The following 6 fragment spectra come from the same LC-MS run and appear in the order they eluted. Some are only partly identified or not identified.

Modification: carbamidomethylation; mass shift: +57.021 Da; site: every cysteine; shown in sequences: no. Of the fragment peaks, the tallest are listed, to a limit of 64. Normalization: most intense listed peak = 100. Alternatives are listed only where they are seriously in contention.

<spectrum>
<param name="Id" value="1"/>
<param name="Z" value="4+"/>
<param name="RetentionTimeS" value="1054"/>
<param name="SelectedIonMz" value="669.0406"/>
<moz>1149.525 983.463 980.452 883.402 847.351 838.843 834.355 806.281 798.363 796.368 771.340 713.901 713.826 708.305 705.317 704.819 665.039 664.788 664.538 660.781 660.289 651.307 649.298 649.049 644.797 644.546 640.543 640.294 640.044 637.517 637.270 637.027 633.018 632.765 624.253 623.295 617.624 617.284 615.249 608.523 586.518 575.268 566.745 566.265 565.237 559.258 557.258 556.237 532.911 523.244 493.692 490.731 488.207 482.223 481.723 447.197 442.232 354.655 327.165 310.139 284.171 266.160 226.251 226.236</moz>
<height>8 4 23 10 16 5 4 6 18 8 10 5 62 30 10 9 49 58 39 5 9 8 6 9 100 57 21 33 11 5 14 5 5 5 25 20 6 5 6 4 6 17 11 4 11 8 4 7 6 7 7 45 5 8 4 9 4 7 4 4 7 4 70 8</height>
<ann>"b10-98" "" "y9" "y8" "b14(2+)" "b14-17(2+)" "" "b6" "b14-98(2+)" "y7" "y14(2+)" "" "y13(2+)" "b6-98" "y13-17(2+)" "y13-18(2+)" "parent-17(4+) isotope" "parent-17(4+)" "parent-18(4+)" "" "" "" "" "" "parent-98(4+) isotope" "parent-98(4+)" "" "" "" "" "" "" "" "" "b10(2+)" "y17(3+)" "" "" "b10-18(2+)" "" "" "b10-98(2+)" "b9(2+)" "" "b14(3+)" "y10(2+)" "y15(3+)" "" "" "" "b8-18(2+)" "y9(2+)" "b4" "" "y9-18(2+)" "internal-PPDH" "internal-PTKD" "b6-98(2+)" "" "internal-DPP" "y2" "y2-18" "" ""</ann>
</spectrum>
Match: (+42.01)-SSDRHT(+79.97)PTKDPPDHPSSSSNHHK
Estimated confidence: 80%
Not ruled out: (+42.01)-SS(+79.97)DRHTPTKDPPDHPSSSSNHHK [5%]
The doubt is over which residue is modified.

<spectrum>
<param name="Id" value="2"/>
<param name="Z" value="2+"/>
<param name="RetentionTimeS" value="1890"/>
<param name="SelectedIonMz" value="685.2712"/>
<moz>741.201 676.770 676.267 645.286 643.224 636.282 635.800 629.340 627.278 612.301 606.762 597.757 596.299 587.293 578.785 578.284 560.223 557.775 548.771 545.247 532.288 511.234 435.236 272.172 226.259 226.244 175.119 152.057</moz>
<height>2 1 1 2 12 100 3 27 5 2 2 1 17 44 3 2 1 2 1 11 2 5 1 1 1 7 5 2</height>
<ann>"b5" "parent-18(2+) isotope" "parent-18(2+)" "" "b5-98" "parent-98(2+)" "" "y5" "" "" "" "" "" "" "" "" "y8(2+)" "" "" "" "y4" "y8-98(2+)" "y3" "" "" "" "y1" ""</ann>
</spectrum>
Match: SYS(+79.97)RS(+79.97)PPPYR
Estimated confidence: 98%
PTMs: phosphorylation on S3 and phosphorylation on S5
Chemical formula: C54H82N16O22P2
Calculated mass: 1368.5265 Da
Precursor error: +1.0 ppm
Intensity explained: 60%
Residues the ladder does not order: S1-Y2, S3-S5, P8-Y9

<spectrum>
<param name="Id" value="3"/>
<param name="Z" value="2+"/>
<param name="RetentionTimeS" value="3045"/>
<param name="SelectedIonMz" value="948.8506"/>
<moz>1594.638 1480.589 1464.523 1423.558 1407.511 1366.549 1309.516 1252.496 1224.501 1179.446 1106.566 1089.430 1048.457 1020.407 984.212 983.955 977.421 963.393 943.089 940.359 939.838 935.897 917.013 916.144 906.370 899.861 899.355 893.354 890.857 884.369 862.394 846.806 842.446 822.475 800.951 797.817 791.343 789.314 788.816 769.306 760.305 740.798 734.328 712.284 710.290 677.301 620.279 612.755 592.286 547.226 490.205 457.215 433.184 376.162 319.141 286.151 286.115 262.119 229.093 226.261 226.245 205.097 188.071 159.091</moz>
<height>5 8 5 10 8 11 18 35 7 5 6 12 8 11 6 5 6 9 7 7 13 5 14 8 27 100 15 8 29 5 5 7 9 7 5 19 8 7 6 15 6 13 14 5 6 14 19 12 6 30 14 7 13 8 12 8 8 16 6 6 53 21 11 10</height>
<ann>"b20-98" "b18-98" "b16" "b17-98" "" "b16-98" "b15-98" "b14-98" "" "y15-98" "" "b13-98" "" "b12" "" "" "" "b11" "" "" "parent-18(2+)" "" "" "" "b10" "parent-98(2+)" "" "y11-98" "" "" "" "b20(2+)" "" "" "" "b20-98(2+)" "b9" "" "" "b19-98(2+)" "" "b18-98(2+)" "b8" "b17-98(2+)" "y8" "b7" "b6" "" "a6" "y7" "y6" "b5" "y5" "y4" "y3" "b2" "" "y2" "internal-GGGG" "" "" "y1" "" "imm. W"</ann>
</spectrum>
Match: REGGGYGGGDGGS(+79.97)YGGGGGGW
Estimated confidence: 99%
PTMs: phosphorylation on S13
Chemical formula: C75H102N25O32P
Calculated mass: 1895.6860 Da
Precursor error: +0.3 ppm
Intensity explained: 67%
Residues the ladder does not order: R1-E2

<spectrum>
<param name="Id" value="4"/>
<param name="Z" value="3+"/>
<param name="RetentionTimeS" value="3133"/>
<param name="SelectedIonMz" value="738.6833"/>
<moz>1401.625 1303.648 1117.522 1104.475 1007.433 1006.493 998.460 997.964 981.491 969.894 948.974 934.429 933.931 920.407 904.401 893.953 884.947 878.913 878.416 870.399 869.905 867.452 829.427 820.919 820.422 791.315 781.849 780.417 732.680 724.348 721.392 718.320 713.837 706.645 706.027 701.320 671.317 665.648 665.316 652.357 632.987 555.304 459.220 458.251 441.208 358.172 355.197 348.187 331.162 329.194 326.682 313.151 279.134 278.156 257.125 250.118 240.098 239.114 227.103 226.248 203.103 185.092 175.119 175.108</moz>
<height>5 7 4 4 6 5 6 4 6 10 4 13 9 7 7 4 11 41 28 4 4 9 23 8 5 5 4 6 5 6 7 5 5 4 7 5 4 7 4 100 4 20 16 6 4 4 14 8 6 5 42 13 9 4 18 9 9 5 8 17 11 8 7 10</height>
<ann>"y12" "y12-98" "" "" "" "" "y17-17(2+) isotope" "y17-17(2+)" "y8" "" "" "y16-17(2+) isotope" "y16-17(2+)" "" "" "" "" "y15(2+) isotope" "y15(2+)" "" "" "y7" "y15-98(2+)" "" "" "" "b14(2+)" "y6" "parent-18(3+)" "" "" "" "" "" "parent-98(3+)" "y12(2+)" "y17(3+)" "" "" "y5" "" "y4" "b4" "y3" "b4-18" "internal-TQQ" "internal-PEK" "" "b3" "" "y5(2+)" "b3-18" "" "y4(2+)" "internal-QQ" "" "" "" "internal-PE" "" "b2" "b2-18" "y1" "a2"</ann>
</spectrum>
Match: TTQQPEKPGS(+79.97)VNSQPPPWR
Estimated confidence: 99%
PTMs: phosphorylation on S10
Chemical formula: C93H145N28O33P
Calculated mass: 2213.0266 Da
Precursor error: +0.6 ppm
Intensity explained: 72%
Residues the ladder does not order: P5-K7, P8-V11, P17-W18

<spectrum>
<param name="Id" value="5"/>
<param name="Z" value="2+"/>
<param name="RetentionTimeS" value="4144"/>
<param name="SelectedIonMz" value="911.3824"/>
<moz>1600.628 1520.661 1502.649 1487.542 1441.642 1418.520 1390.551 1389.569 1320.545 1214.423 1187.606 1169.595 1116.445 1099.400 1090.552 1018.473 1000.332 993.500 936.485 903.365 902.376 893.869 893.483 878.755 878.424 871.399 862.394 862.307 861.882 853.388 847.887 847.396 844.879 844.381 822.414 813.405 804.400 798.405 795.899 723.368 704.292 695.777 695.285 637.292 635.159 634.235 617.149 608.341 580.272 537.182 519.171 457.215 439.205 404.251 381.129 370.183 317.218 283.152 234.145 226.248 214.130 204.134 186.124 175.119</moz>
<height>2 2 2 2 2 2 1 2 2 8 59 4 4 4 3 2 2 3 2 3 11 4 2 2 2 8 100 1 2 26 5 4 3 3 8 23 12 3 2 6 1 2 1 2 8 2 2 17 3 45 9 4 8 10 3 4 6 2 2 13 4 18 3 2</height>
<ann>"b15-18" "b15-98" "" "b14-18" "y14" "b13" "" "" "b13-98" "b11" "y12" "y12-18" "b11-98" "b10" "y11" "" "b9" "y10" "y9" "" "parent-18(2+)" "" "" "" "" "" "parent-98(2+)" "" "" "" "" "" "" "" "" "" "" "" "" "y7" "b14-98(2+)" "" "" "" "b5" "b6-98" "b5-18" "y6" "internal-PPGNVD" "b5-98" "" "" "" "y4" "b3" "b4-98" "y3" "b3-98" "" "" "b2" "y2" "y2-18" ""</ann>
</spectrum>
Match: GRS(+79.97)SS(+79.97)PPGNVDGFSIGK
Estimated confidence: 98%
PTMs: phosphorylation on S3 and phosphorylation on S5
Chemical formula: C70H114N22O31P2
Calculated mass: 1820.7496 Da
Precursor error: +0.4 ppm
Intensity explained: 68%
Residues the ladder does not order: G1-R2, S4-S5, G12-F13, G16-K17

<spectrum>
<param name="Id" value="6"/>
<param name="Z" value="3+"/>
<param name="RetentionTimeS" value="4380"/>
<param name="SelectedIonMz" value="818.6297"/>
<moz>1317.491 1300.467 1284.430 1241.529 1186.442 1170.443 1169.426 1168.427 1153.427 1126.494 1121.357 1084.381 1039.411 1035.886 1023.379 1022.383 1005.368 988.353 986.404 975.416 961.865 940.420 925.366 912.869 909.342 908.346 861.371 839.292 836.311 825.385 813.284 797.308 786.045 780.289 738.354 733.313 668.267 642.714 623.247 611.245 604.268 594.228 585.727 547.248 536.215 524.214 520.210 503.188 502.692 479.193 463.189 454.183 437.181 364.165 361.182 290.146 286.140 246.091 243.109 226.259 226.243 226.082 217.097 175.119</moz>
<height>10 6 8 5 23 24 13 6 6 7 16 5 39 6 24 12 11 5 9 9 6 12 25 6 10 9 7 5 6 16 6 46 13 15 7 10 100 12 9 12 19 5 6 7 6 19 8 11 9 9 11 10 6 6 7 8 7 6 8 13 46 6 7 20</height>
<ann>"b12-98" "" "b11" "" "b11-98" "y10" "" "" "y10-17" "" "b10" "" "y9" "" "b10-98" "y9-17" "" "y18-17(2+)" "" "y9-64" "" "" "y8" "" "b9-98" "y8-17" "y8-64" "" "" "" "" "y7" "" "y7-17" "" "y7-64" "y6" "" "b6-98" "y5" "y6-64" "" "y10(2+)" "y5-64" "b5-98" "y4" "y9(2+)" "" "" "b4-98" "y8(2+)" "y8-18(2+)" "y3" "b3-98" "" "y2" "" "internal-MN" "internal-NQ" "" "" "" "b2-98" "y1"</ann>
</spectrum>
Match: FS(+79.97)FDGSGNDNYMNQEGSSM(+15.99)DR
Estimated confidence: 90%
Not ruled out: FSFDGS(+79.97)GNDNYMNQEGSSM(+15.99)DR [10%]
The doubt is over which residue is modified.
PTMs: phosphorylation on S2 and oxidation on M19
Chemical formula: C95H137N28O43PS2
Calculated mass: 2452.8573 Da
Precursor error: +4.0 ppm
Intensity explained: 69%
Residues the ladder does not order: F1-N10

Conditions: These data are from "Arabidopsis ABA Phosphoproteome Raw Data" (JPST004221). The sample material stems from Arabidopsis thaliana. The sample: strain: Col-0; genotype: wild type; material: root; treatment: abscisic acid (ABA); dose: 50 µM; time: 0 min; extract: phosphopeptide enrichment (HAMMOC). Protease for the digest: trypsin. Fragmentation: HCD; instrument: Q Exactive.